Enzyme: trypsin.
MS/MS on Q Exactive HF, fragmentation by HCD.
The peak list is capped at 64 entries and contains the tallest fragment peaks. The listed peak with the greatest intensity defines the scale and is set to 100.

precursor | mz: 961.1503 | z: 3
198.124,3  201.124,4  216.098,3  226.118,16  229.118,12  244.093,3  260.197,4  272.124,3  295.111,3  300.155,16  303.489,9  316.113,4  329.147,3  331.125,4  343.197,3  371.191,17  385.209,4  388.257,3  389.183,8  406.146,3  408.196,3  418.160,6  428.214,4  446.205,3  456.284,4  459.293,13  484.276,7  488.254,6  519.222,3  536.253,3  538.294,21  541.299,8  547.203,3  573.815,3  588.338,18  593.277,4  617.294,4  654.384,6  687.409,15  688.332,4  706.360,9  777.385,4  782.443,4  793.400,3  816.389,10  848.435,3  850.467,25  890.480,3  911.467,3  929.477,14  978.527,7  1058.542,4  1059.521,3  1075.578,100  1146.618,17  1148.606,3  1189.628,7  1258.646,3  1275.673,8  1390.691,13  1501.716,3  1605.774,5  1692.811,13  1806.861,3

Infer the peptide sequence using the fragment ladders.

The precursor at m/z 961.1503, charge 3+, has a neutral mass of 2880.429 Da.

The y series is read from the C-terminus and starts from water plus a proton (19.018):
y2 260.197: +241.179 = tentatively K + L/I, order unknown
y3 388.257: +128.060 = Q
y4 459.293: +71.036 = A
y5 588.338: +129.045 = E
y6 687.409: +99.071 = V
y7 850.467: +163.058 = Y
y8 978.527: +128.060 = Q
y9 1075.578: +97.051 = P
y10 1146.618: +71.040 = A
y11 1275.673: +129.055 = E
y12 1390.691: +115.018 = D
y14 1605.774: +215.083 = tentatively N + T, or Q + S, order unknown
y15 1692.811: +87.037 = S
From the last y ion to the whole peptide (MH+): 1188.63 = residues not identified by this step

b ions in order from the N-terminus, measured from a proton (1.007):
b2 229.118: +228.111 = tentatively D + L/I, or E + V, or M + P, order unknown
b3 300.155: +71.037 = A
b4 371.191: +71.036 = A
b5 484.276: +113.085 = L/I
b6 541.299: +57.023 = G
b7 654.384: +113.085 = L/I
b8 782.443: +128.059 = Q
b9 929.477: +147.034 = M(+15.99)
b11 1189.628: +260.151 = tentatively F + L/I, order unknown
b ion 1806.861: +617.233 = residues not identified by this step

These singly charged ions give only part of the sequence: (228.111 Da)AALGLQM[Oxidation](260.151 Da)S(215.083 Da)DEAPQYVEAQ(241.179 Da). Read L as L or I.

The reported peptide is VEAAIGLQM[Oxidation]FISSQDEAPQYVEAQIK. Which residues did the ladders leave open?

The gap of 228.111 is VE, calculated 228.111.
The gap of 260.151 is FI, calculated 260.152.
The gap of 215.083 is SQ, calculated 215.091.
The gap of 241.179 is IK, calculated 241.179.
Total: 2880.422 Da calculated, 2880.429 Da from the precursor.

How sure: secure
What each peak is: 260.197 -> y2 | 388.257 -> y3 | 459.293 -> y4 | 588.338 -> y5 | 687.409 -> y6 | 850.467 -> y7 | 978.527 -> y8 | 1075.578 -> y9 | 538.294 -> y9++ | 1146.618 -> y10 | 573.815 -> y10++ | 1275.673 -> y11 | 1390.691 -> y12 | 1605.774 -> y14 | 1692.811 -> y15 | 229.118 -> b2 | 300.155 -> b3 | 371.191 -> b4 | 484.276 -> b5 | 541.299 -> b6 | 654.384 -> b7 | 782.443 -> b8 | 929.477 -> b9 | 1189.628 -> b11 | 1806.861 -> b17 | 1501.716 -> y13-NH3 | 911.467 -> b9-H2O | 1058.542 -> b10-H2O | 1059.521 -> b10-NH3 | 1258.646 -> b12-H2O | 201.124 -> a2 | 343.197 -> a4 | 456.284 -> a5 | 198.124 -> internal PQ-CO | 216.098 -> internal SQ | 226.118 -> internal PQ | 244.093 -> internal QD | 272.124 -> internal EAA | 295.111 -> internal M[Oxidation]F | 316.113 -> internal DEA | 329.147 -> internal EAQ | 331.125 -> internal SQD | 385.209 -> internal EAAI | 389.183 -> internal LQM[Oxidation] | 408.196 -> internal M[Oxidation]FI | 418.160 -> internal SSQD | 428.214 -> internal VEAQ | 446.205 -> internal GLQM[Oxidation] | 488.254 -> internal PQYV | 536.253 -> internal LQM[Oxidation]F | 617.294 -> internal PQYVE | 688.332 -> internal PQYVEA